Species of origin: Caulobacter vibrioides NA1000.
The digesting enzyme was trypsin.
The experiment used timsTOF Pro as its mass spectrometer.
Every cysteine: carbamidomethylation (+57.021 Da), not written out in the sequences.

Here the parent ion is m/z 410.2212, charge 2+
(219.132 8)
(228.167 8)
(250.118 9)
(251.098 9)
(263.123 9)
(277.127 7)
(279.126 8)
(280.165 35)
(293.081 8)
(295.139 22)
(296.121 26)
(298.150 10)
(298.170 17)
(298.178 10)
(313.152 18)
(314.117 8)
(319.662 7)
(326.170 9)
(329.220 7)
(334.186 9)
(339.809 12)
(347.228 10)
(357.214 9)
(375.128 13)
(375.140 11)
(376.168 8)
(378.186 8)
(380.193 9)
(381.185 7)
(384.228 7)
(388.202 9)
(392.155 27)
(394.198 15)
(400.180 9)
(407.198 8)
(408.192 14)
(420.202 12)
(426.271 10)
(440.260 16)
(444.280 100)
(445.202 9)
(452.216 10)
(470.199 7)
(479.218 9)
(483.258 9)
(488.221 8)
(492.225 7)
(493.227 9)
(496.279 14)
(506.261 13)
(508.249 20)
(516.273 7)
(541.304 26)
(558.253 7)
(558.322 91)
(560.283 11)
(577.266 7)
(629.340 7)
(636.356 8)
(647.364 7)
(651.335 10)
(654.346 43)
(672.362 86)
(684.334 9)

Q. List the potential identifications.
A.
1. FNNPTVK | 0.99

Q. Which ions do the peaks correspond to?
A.
280.165: int(PTV-H2O)
295.139: int(NPT-H2O)
298.178: int(PTV)
313.152: int(NPT)
329.220: y3-H2O
347.228: y3
426.271: y4-H2O
444.280: y4
541.304: y5-NH3
558.322: y5
654.346: y6-H2O
672.362: y6

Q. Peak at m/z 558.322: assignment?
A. m/z 558.322 = y5; the last 5 residues (NPTVK), charge 1+.